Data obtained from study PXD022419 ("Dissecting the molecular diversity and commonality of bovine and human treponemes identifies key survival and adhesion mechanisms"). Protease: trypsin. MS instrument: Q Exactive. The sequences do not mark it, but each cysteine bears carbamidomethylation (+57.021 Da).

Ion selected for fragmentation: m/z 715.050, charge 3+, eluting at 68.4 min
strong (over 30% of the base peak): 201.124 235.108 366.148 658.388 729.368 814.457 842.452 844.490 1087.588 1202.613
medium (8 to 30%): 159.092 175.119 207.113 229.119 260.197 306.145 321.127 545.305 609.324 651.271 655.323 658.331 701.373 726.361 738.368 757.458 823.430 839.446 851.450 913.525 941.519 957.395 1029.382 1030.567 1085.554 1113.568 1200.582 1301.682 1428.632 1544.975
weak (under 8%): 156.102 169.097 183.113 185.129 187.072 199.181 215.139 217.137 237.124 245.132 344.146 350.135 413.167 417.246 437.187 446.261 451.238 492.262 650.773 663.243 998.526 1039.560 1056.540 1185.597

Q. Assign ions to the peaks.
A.
1202.613: y(10)
729.368: b(7)
844.490: y(7)
842.452: b(8)
814.457: a(8)
658.388: y(5)
1087.588: y(9)
159.092: immonium W
757.458: y(6)
701.373: a(7)
175.119: y(1)
1113.568: b(11)
1301.682: y(11)
545.305: y(4)
658.331: b(6)
1030.567: y(8)
941.519: b(9)
913.525: a(9)
417.246: y(3)
185.129: internal AI
1056.540: b(10)
169.097: internal PA
1185.597: y(10)-NH3
187.072: b(2)

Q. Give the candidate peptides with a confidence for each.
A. {"ADRFPAAIVN[Deamidated]GWSVLQIER": "very strong"}

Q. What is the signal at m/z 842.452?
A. m/z 842.452, ion b(8), the first 8 residues (ADRFPAAI), charge 1+.

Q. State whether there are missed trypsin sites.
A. Number missed: 1, directly after R3.

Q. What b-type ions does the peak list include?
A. b2, b6, b7, b8, b9, b10 and b11.

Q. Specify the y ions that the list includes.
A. y1, y3, y4, y5, y6, y7, y8, y9, y10 and y11.